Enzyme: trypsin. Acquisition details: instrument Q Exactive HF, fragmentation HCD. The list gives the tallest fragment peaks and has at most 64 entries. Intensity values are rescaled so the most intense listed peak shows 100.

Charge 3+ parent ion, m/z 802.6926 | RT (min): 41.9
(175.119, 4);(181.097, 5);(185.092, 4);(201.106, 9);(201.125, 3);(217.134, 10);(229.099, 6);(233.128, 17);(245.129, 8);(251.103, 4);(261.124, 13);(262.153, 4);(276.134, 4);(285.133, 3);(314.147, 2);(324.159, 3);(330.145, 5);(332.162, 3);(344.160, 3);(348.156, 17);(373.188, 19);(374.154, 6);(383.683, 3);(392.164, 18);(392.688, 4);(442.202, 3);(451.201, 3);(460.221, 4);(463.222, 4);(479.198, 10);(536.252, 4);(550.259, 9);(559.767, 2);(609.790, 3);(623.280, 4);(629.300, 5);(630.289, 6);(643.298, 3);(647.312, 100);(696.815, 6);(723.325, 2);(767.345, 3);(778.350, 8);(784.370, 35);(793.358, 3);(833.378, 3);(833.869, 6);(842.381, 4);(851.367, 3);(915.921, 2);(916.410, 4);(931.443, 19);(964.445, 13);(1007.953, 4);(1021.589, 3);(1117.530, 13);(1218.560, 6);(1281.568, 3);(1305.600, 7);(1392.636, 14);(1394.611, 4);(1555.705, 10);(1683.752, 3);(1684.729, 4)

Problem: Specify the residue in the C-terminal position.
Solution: Arginine (R).

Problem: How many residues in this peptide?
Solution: Peptide length = 20 residues.

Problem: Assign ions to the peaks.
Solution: y(1) at 175.119; SP internal at 185.092; a(2) at 201.106; b(2) at 229.099; PY-CO internal at 233.128; y(2)-NH3 at 245.129; YS internal at 251.103; PY internal at 261.124; y(2) at 262.153; FQ internal at 276.134; FH internal at 285.133; y(6)^2 at 324.159; PYS-H2O internal at 330.145; SPF internal at 332.162; PYS internal at 348.156; PFQ internal at 373.188; b(3)-H2O at 374.154; y(7)-H2O^2 at 383.683; b(3) at 392.164; y(7)^2 at 392.688; a(4) at 451.201; SPFQ internal at 460.221; y(4) at 463.222; b(4) at 479.198; PFQY internal at 536.252; y(5) at 550.259; y(10)^2 at 609.790; PFQYS internal at 623.280; y(6)-H2O at 629.300; y(6)-NH3 at 630.289; y(6) at 647.312; y(12)^2 at 696.815; b(6) at 723.325; y(7)-NH3 at 767.345; y(13)^2 at 778.350; y(7) at 784.370; b(7)-H2O at 833.378; y(14)-NH3^2 at 833.869; y(14)^2 at 842.381; b(7) at 851.367; y(15)^2 at 915.921; y(8) at 931.443; y(16)^2 at 964.445; y(17)^2 at 1007.953; y(9) at 1117.530; y(10) at 1218.560; y(11) at 1305.600; y(12) at 1392.636; y(13) at 1555.705; y(14) at 1683.752

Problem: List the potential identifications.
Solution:
* MPYSPFQYSSTWFHPSSNSR (confident)

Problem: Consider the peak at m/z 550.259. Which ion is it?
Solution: m/z 550.259 is labelled y(5), which refers to the last 5 residues (SSNSR), charge 1+.

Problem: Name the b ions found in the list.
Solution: b2, b3, b4, b6 and b7.

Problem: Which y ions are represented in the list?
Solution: y1, y2, y4, y5, y6, y7, y8, y9, y10, y11, y12, y13, y14, y15, y16 and y17.